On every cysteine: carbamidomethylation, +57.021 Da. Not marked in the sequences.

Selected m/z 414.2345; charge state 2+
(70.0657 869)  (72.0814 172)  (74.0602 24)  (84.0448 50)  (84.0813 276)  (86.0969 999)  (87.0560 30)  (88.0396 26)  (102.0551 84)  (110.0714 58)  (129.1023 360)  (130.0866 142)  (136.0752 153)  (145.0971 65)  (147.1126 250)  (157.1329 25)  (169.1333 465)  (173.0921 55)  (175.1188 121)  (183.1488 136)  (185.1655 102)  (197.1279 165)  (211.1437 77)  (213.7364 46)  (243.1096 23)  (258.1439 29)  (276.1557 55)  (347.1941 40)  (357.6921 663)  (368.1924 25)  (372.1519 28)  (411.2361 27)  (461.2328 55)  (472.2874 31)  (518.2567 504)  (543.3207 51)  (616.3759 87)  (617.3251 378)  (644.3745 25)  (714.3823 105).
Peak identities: y1 (147.1126), y2 (276.1557), y3 (347.1941), y4 (461.2328), y5 (518.2567), y6 (617.3251), y7 (714.3823), y7^2+ (357.6921), b2 (211.1437), y1-H2O (129.1023), y1-NH3 (130.0866), y2-H2O (258.1439), a2 (183.1488), int PV-CO (169.1333), int PV (197.1279), int GNA (243.1096), int PVGN (368.1924), int GNAE (372.1519), immonium P (70.0657), immonium V (72.0814), immonium E-H2O (84.0448), immonium K-NH3 (84.0813), immonium L/I (86.0969), immonium N (87.0560), immonium E (102.0551)
Leading candidate: LPVGNAEK (prob. 99%)
Modifications: none
Molecular formula: C36H62N10O12
Monoisotopic mass: 826.4549 Da
Mass error: -0.5 ppm
Share of listed intensity explained: 87%
Protein match: Dolichyl-diphosphooligosaccharide--protein glycosyltransferase subunit 2 (DPMN_069810, A0A9D3YZQ2)
Position in protein: 101-108
Precursor neutral mass: 826.454 Da
Order not shown by the fragments: none

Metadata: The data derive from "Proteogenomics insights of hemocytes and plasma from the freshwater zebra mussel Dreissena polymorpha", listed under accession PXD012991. Source organism: Dreissena polymorpha. Digestion of the proteins employed trypsin. Data acquired on Q Exactive.